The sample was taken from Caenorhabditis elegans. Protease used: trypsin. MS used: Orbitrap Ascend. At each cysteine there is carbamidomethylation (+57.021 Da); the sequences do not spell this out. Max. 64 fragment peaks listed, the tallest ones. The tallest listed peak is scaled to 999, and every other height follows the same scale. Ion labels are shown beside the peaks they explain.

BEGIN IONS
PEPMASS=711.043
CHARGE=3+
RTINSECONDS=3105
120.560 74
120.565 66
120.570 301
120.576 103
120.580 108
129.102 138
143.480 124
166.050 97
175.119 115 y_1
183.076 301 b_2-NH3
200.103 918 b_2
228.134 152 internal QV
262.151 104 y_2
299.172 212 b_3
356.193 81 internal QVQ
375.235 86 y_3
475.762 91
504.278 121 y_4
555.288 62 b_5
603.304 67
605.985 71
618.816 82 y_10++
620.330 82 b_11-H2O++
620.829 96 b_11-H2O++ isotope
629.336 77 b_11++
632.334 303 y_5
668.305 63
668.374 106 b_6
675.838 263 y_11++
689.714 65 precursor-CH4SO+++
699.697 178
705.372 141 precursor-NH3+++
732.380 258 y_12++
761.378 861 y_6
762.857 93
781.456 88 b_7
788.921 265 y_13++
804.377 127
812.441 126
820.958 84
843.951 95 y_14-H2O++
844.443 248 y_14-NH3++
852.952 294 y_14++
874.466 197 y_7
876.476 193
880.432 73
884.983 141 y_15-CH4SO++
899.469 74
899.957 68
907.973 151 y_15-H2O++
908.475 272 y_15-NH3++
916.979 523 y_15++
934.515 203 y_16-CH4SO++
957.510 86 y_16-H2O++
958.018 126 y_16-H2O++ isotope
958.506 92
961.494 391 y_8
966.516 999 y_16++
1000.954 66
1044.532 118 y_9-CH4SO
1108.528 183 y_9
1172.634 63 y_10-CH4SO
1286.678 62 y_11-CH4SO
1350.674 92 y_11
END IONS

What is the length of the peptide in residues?
It contains 18 residues.

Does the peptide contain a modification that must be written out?
Yes, the peptide carries oxidation on M10.

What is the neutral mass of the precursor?
Subtract 1.00728 from the m/z and multiply the result by 3: 2130.107 Da.

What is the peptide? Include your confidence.
AQVQQLINKM[Oxidation]SIEQELSR
Confidence: 99%

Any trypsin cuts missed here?
Missed cleavages: 1; C-terminal to K9.